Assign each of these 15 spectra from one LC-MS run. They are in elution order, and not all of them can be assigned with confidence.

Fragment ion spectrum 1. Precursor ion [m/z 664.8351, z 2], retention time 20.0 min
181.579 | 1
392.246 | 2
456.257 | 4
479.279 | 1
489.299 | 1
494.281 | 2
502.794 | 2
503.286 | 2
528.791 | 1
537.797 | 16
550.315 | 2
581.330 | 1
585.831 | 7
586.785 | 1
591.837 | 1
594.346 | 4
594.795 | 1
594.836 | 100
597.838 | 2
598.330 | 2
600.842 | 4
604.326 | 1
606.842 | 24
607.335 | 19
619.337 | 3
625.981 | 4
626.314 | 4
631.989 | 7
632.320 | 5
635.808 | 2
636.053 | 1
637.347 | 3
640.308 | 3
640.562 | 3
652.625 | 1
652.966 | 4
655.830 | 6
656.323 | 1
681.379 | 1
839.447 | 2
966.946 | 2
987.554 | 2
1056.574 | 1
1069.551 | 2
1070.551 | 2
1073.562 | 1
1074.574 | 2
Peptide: [TMTpro]-SSASPPRS[Phospho]R (probable, 90%)
Mods: a TMTpro tag on the N-terminus and phosphorylation on S8
Theoretical neutral mass: 1327.6570 Da
Mass error: -1.0 ppm
Share of listed intensity explained: 12%
Order not shown by the fragments: P5-R7, S8-R9
Peak identities: 655.83 [parent-18^2], 594.35 [y5-98], 637.35 [b4], 619.34 [b4-18], 392.25 [b1], 494.28 [b7^2], 550.32 [b3], 839.45 [y8-98], 987.55 [b7], 528.79 [b8-98^2], 681.38 [y6-98], 1056.57 [b8-98], 656.32 [parent-17^2], 479.28 [b2]

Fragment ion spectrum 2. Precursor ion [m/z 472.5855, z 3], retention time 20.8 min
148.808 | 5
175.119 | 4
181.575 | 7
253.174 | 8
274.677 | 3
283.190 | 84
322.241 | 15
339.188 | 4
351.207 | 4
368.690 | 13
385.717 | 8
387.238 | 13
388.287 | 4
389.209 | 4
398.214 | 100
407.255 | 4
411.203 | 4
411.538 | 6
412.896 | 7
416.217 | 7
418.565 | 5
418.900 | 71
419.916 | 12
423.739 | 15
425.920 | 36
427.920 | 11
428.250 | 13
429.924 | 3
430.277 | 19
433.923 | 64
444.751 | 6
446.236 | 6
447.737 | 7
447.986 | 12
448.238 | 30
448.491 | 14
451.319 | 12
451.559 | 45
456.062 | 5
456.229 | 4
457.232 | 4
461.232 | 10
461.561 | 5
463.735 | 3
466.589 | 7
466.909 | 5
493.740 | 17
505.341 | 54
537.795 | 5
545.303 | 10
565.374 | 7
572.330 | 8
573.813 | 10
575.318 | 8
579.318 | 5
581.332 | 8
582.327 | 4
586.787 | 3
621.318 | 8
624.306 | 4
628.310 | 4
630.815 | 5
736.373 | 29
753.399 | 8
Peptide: [TMTpro]-SRS[Phospho]RDAALR (favoured, 65%); else [TMTpro]-S[Phospho]RSRDAALR (outside chance, 25%)
Peak identities for the first candidate: 430.28 [y4], 493.74 [b5^2], 387.24 [b4-98^2], 545.30 [y5], 385.72 [y7-98^2], 621.32 [b8^2], 572.33 [b8-98^2], 444.75 [b5-98^2], 466.91 [parent-17^3], 351.21 [y6^2], 175.12 [y1], 274.68 [b2^2]

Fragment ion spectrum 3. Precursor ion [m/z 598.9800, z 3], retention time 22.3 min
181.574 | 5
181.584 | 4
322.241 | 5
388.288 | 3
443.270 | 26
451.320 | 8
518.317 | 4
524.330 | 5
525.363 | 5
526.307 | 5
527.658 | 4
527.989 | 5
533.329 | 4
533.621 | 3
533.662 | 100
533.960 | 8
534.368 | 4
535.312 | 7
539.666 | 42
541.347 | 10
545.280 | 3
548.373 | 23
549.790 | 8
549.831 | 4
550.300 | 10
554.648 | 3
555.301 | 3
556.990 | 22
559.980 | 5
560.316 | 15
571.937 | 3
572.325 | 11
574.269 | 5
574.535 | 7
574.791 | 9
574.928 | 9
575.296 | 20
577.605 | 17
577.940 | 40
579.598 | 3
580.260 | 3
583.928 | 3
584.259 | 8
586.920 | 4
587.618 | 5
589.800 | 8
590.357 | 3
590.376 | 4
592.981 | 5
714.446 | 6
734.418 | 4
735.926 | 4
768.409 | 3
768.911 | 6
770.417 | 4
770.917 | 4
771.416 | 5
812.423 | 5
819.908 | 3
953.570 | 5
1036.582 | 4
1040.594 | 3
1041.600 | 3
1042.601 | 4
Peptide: [TMTpro]-RRAQS[Phospho]PS[Phospho]PK[TMTpro] (probable, 90%)
Mods: a TMTpro tag on the N-terminus, phosphorylation on S5, phosphorylation on S7 and a TMTpro tag on K9
Theoretical neutral mass: 1793.9200 Da
Mass error: -1.0 ppm
Share of listed intensity explained: 16%
Order not shown by the fragments: R1-S5, P6-S7
Peak identities: 443.27 [b5-98^2], 548.37 [y2], 575.30 [b7-98^2], 451.32 [y1], 714.45 [y4-98], 812.42 [y4], 592.98 [parent-18^3]

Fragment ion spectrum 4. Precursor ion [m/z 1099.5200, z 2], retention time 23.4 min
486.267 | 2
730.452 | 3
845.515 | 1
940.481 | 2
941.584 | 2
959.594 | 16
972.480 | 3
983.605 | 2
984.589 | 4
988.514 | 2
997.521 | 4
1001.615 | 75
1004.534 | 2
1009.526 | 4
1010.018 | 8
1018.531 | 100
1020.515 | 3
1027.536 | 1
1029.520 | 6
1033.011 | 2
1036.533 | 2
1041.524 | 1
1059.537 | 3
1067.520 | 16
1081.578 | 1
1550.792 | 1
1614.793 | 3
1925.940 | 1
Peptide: [TMTpro]-QVM[Oxidation]EQQHRQES[Phospho]LER (uncertain, 60%)
Peak identities: 1067.52 [parent-64^2], 1614.79 [b10], 1036.53 [y8-98], 486.27 [y4-98], 1550.79 [b10-64], 1925.94 [b13-98]

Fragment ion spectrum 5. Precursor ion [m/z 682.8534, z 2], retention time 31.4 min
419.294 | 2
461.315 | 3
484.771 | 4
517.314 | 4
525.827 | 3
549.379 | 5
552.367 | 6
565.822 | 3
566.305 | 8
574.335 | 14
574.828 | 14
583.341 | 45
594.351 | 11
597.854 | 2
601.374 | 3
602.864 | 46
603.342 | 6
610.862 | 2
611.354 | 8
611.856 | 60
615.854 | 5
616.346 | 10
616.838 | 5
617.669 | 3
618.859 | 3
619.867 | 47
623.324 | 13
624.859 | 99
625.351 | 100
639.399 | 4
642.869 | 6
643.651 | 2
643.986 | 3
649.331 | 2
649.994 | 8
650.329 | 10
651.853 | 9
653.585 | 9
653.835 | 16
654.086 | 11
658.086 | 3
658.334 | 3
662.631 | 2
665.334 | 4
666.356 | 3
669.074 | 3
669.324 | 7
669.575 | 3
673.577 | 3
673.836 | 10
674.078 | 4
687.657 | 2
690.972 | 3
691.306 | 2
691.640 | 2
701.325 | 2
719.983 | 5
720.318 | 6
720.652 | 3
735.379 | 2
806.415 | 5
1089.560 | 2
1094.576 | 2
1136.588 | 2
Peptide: [TMTpro]-RAS[Phospho]RIYNT (probable, 90%)
Mods: a TMTpro tag on the N-terminus and phosphorylation on S3
Theoretical neutral mass: 1363.6934 Da
Mass error: -0.8 ppm
Share of listed intensity explained: 9%
Order not shown by the fragments: A2-S3, R4-I5
Peak identities: 574.34 [b7-98^2], 623.32 [b7^2], 566.31 [b6^2], 806.42 [y7-98], 517.31 [b6-98^2], 484.77 [b5^2], 601.37 [b3-98], 461.32 [b1], 666.36 [y5], 735.38 [y6-98], 649.33 [y5-17]

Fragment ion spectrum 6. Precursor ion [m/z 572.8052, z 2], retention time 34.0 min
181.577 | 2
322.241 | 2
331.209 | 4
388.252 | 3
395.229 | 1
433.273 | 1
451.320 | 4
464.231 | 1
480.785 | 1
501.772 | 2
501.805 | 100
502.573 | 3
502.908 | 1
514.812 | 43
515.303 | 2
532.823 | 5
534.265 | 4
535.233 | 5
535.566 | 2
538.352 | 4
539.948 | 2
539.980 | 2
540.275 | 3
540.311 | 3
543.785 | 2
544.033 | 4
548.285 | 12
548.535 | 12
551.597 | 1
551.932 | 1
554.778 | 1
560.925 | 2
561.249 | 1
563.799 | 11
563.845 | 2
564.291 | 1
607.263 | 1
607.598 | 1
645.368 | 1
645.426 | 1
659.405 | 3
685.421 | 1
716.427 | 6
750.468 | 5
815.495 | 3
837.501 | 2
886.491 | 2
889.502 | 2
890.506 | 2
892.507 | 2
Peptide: [TMTpro]-QVT[Phospho]TVGR (uncertain, 50%); else [TMTpro]-QVTT[Phospho]VGR (uncertain, 40%)
Peak identities for the first candidate: 563.80 [parent-18^2], 716.43 [b4-98], 331.21 [y3], 815.50 [b5-98], 515.30 [y5-98], 433.27 [b1], 564.29 [parent-17^2]

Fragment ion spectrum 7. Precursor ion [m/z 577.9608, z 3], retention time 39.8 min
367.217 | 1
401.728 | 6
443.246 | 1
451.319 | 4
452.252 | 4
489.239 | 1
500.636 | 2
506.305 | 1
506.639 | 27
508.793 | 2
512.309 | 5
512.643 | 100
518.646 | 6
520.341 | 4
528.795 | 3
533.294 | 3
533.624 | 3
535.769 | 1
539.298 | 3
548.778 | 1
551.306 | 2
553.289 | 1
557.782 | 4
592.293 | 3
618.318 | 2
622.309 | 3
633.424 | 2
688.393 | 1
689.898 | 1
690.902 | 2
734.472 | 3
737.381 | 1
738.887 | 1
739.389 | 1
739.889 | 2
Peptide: [TMTpro]-ARSNS[Phospho]TLS[Phospho]K[TMTpro] (probable, 90%); else [TMTpro]-ARS[Phospho]NSTLS[Phospho]K[TMTpro] (outside chance, 5%)
Mods: a TMTpro tag on the N-terminus, phosphorylation on S5, phosphorylation on S8 and a TMTpro tag on K9
Theoretical neutral mass: 1730.8615 Da
Mass error: -0.5 ppm
Share of listed intensity explained: 17%
Order not shown by the fragments: A1-N4, S5-L7
Peak identities for the first candidate: 401.73 [b5-98^2], 452.25 [b6-98^2], 557.78 [b7^2], 451.32 [y1], 520.34 [y2-98], 592.29 [b8-98^2], 734.47 [y4-98], 618.32 [y2], 508.79 [b7-98^2], 633.42 [y3-98], 367.22 [b4^2], 548.78 [b7-18^2]

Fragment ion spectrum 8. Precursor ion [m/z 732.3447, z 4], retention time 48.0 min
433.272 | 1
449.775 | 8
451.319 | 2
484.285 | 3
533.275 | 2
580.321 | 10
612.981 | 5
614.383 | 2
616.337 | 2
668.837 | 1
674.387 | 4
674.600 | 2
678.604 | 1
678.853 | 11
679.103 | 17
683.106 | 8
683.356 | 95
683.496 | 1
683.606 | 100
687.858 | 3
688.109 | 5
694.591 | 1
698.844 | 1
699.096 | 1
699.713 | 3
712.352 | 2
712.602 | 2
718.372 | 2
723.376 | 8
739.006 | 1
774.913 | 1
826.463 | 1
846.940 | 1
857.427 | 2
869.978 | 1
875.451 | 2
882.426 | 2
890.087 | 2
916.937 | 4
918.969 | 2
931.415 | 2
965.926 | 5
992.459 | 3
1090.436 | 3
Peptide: [TMTpro]-QNS[Phospho]SSSDSGGSIVRDS[Phospho]QRYK[TMTpro] (uncertain, 55%); else [TMTpro]-QNSS[Phospho]SSDSGGSIVRDS[Phospho]QRYK[TMTpro] (outside chance, 25%); else [TMTpro]-QNSSS[Phospho]SDSGGSIVRDS[Phospho]QRYK[TMTpro] (outside chance, 15%); else [TMTpro]-QNSSSS[Phospho]DSGGSIVRDS[Phospho]QRYK[TMTpro] (outside chance, 5%)
Peak identities for the first candidate: 449.78 [y4^2], 965.93 [b16-98^2], 612.98 [y13^3], 992.46 [b7-98], 1090.44 [b7], 484.29 [y5-98^2], 616.34 [b3-98], 931.42 [b15^2], 614.38 [y2], 882.43 [b15-98^2], 875.45 [y12^2], 718.37 [y8^2], 533.28 [y5^2], 918.97 [y13^2], 451.32 [y1], 826.46 [y12-98^2], 433.27 [b1], 869.98 [y13-98^2], 774.91 [y9^2], 668.84 [y7^2], 846.94 [y11^2]

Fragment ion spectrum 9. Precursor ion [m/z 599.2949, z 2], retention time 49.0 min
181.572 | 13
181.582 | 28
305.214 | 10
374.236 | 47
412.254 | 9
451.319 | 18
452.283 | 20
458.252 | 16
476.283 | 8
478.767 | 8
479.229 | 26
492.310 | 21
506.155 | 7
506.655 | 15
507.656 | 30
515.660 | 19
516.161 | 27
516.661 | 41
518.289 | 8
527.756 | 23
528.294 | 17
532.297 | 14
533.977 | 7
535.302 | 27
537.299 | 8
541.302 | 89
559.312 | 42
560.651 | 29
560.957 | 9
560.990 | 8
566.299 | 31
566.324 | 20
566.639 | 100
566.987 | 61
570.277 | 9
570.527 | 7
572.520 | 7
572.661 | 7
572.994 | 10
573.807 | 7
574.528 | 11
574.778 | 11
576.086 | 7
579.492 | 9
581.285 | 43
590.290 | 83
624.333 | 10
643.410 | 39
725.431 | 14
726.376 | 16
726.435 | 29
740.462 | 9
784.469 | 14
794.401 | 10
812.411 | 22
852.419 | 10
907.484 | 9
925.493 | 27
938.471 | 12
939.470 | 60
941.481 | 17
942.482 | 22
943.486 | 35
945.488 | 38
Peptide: [TMTpro]-S[Phospho]YSSTLR (probable, 90%)
Mods: a TMTpro tag on the N-terminus and phosphorylation on S1
Theoretical neutral mass: 1196.5763 Da
Mass error: -0.9 ppm
Share of listed intensity explained: 13%
Order not shown by the fragments: Y2-S3, S4-R7
Peak identities: 590.29 [parent-18^2], 925.49 [b6-98], 812.41 [b5-98], 726.38 [y6], 624.33 [b3-98], 305.21 [whole tag], 476.28 [y4], 537.30 [b2-98]

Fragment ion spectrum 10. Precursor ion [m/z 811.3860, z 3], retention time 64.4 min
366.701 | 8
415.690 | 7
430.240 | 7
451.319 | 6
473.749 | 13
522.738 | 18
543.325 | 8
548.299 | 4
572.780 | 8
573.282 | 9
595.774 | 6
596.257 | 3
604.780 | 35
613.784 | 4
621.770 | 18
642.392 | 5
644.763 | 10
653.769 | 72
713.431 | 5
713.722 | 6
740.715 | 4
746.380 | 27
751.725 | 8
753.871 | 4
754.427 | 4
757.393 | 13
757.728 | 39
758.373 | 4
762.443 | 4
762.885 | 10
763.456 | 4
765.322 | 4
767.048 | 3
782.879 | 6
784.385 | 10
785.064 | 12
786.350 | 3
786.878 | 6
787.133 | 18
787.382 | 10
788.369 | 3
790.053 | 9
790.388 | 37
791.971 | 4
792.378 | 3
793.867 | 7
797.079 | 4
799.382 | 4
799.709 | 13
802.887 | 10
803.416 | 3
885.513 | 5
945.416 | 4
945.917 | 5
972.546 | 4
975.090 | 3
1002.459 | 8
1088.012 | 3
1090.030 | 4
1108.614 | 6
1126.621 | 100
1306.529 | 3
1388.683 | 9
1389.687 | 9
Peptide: [TMTpro]-SRS[Phospho]DVDM[Oxidation]DPGSATAVLGPTR (uncertain, 55%); else [TMTpro]-S[Phospho]RSDVDM[Oxidation]DPGSATAVLGPTR (uncertain, 45%)
Peak identities for the first candidate: 1126.62 [y12], 653.77 [b8^2], 604.78 [b8-98^2], 522.74 [b6^2], 473.75 [b6-98^2], 644.76 [b8-18^2], 1389.69 [y14 isotope], 1388.68 [y14], 790.05 [parent-64^3], 366.70 [b4-98^2], 543.33 [y5], 415.69 [b4^2], 430.24 [y4], 1108.61 [y12-18], 885.51 [y9], 713.43 [y7], 945.92 [b15^2 isotope], 642.39 [y6], 765.32 [b11-18^2], 945.42 [b15^2], 972.55 [y10], 596.26 [b7^2], 1306.53 [b8]

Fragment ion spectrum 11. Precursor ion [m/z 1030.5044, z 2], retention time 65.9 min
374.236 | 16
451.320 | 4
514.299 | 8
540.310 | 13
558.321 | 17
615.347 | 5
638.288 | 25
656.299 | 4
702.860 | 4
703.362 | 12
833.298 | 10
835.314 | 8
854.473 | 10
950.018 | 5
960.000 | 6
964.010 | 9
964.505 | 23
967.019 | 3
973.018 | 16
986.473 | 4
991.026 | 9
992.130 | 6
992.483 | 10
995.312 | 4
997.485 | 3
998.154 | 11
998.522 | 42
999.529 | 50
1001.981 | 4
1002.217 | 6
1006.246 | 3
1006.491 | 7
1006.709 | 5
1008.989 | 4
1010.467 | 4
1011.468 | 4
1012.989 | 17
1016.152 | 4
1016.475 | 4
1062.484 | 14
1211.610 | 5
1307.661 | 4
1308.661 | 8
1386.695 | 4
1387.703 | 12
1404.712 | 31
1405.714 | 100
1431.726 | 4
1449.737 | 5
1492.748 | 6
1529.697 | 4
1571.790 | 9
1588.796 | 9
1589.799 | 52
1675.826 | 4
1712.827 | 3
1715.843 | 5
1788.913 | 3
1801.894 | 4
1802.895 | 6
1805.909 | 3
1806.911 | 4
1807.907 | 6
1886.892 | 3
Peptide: [TMTpro]-S[Phospho]PSPPPDGSPAATPEIR (probable, 90%)
Mods: a TMTpro tag on the N-terminus and phosphorylation on S1
Theoretical neutral mass: 2058.9948 Da
Mass error: -0.3 ppm
Share of listed intensity explained: 35%
Order not shown by the fragments: P2-S3, P5-D7, G8-S9, P10-A12, P14-R17
Peak identities: 999.53 [y10 isotope], 998.52 [y10], 1404.71 [y14], 638.29 [b3-18], 964.51 [b7-98], 558.32 [b3-98], 1062.48 [b7], 854.47 [y8], 1588.80 [y16], 514.30 [y4], 615.35 [y5], 1307.66 [y13], 702.86 [y14^2], 1386.70 [y14-18], 656.30 [b3]

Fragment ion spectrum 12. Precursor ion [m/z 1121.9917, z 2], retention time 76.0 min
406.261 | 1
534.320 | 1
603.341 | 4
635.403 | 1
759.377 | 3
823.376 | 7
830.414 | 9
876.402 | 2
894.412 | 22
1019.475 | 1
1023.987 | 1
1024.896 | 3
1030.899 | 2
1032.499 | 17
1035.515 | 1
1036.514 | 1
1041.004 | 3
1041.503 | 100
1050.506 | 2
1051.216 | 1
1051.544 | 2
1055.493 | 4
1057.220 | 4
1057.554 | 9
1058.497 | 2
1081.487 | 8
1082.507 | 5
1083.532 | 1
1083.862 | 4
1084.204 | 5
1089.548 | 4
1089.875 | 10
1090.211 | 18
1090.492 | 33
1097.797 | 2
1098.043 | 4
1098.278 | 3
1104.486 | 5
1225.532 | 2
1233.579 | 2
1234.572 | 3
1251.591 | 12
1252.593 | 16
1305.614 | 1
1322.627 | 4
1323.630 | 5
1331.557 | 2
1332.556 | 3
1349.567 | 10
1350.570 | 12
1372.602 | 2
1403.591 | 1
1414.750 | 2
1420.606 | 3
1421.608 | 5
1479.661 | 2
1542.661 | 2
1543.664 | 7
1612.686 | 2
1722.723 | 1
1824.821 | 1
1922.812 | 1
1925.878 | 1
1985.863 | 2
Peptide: [TMTpro]-TQS[Phospho]GNFNTDAPGM[Oxidation]AEFR (probable, 90%)
Mods: a TMTpro tag on the N-terminus, phosphorylation on S3 and oxidation on M13
Theoretical neutral mass: 2241.9687 Da
Mass error: +0.1 ppm
Share of listed intensity explained: 31%
Order not shown by the fragments: G4-D9, P11-R17
Peak identities: 894.41 [y8], 1252.59 [b9-98 isotope], 1350.57 [b9 isotope], 1251.59 [b9-98], 1349.57 [b9], 830.41 [y8-64], 823.38 [y7], 1421.61 [b10 isotope], 1323.63 [b10-98 isotope], 603.34 [b3-98], 1322.63 [b10-98], 1420.61 [b10], 759.38 [y7-64], 1332.56 [b9-18 isotope], 1331.56 [b9-18], 1542.66 [y14], 876.40 [y8-18], 1036.51 [b7-98 isotope], 406.26 [b1], 1035.52 [b7-98], 534.32 [b2]

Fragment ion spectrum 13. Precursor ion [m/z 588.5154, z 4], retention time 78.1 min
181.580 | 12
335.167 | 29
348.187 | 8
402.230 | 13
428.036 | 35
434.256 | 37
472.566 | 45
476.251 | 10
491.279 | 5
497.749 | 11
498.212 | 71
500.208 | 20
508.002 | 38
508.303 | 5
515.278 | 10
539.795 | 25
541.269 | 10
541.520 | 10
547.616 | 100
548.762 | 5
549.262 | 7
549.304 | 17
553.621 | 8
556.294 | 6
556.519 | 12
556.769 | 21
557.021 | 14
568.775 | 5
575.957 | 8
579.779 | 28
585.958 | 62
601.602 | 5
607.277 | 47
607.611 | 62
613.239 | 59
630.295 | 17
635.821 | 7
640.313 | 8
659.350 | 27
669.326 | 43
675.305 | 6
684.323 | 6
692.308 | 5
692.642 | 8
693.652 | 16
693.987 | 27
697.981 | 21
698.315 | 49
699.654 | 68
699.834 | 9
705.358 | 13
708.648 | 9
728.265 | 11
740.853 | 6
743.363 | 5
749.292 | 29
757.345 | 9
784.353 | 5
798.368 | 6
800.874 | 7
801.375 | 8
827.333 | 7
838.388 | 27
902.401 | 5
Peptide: [TMTpro]-EGS[Phospho]YDRYLRVDDYC[Carbamidomethyl]R (secure, 99%)
Mods: a TMTpro tag on the N-terminus, phosphorylation on S3 and carbamidomethylation on C14
Theoretical neutral mass: 2350.0374 Da
Mass error: -2.1 ppm
Share of listed intensity explained: 25%
Order not shown by the fragments: S3-D5, L8-R9, Y13-R15
Peak identities: 498.21 [y3], 613.24 [y4], 472.57 [y10^3], 434.26 [b1], 838.39 [b5-98], 630.30 [y9^2], 497.75 [b6-98^2], 728.27 [y5], 757.35 [y11-17^2], 699.83 [y10-17^2], 635.82 [b8-98^2], 827.33 [y6], 548.76 [y8^2], 784.35 [parent^3], 491.28 [b2]

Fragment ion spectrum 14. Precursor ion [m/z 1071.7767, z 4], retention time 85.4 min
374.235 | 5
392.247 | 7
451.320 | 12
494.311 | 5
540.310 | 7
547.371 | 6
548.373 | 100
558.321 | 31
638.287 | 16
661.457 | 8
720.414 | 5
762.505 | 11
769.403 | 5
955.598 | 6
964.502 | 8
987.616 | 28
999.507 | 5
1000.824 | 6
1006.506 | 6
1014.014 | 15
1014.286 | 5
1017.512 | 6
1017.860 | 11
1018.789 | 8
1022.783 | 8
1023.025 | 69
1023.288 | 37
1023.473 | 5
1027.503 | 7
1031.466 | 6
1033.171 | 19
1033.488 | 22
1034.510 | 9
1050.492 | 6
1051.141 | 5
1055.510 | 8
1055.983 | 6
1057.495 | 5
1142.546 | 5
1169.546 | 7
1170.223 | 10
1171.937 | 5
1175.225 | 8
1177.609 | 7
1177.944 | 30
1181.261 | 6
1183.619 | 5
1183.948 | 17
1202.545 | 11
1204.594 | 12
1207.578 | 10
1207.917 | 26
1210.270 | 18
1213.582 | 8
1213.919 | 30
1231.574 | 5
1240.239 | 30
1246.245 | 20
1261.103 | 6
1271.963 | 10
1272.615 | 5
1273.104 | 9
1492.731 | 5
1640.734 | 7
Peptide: [TMTpro]-SPS[Phospho]PPPDGSPAATPEIRVNHEPEPASGAS[Phospho]PGATIPK[TMTpro] (uncertain, 50%); else [TMTpro]-S[Phospho]PSPPPDGSPAATPEIRVNHEPEPASGAS[Phospho]PGATIPK[TMTpro] (outside chance, 20%); else [TMTpro]-SPS[Phospho]PPPDGSPAATPEIRVNHEPEPAS[Phospho]GASPGATIPK[TMTpro] (outside chance, 10%)
Peak identities for the first candidate: 548.37 [y2], 558.32 [b3-98], 987.62 [y7], 1246.25 [b34^3], 1210.27 [y33^3], 638.29 [b3-18], 451.32 [y1], 762.51 [y4], 661.46 [y3], 964.50 [b7-98], 392.25 [b1], 1640.73 [b29-17^2], 1261.10 [b21^2], 769.40 [y13^2], 720.41 [y13-98^2], 494.31 [y7^2]

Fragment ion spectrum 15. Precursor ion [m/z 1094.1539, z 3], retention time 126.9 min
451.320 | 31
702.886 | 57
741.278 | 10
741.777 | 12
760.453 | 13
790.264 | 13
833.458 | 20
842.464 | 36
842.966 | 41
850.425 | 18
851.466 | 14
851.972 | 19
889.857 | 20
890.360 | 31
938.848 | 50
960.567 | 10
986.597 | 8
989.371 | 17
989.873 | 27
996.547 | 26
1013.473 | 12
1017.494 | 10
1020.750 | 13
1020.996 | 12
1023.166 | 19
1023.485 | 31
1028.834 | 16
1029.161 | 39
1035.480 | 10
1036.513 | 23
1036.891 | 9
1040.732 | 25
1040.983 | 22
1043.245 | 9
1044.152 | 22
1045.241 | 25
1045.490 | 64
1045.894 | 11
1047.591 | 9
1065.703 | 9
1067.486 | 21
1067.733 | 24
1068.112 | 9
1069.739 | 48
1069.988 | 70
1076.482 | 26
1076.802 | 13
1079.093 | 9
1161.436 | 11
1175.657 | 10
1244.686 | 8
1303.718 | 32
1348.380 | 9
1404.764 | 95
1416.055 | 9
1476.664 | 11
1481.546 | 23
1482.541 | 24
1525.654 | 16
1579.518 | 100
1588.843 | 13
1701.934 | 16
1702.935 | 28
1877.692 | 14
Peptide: [TMTpro]-ALEAASLSQQTPSLPGS[Phospho]DS[Phospho]EEEEEVGR (probable, 90%)
Mods: a TMTpro tag on the N-terminus, phosphorylation on S17 and phosphorylation on S19
Theoretical neutral mass: 3279.4394 Da
Mass error: +0.2 ppm
Share of listed intensity explained: 37%
Order not shown by the fragments: A1-A5, S6-L7, P12-S13, P15-R27
Peak identities: 1579.52 [y13], 1404.76 [b11], 938.85 [y16^2], 1303.72 [b10], 890.36 [y16-98^2 isotope], 1702.94 [b14 isotope], 989.87 [y17^2 isotope], 1482.54 [y13-98 isotope], 1481.55 [y13-98], 889.86 [y16-98^2], 989.37 [y17^2], 1701.93 [b14], 790.26 [y13^2], 760.45 [b5], 1588.84 [b13], 741.78 [y13-98^2 isotope], 1175.66 [b9], 741.28 [y13-98^2], 960.57 [b7], 1047.59 [b8]

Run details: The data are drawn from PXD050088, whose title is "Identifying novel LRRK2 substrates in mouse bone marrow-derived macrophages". Sample source (organism): Mus musculus. The study asks how the Parkinson's disease-linked LRRK2 G2019S variant, and a kinase-dead D1994A mutant, change LRRK2 substrate phosphorylation in mouse bone marrow-derived macrophages after lysosomal damage. Wild-type and mutant macrophages, untreated or treated with LLOMe, were compared by TMTpro 16-plex proteomics and phosphoproteomics with four replicates per condition. The sample: material: bone marrow-derived macrophages. Proteins were proteolysed with trypsin. Precursors were fragmented using CID; instrument: Orbitrap Eclipse.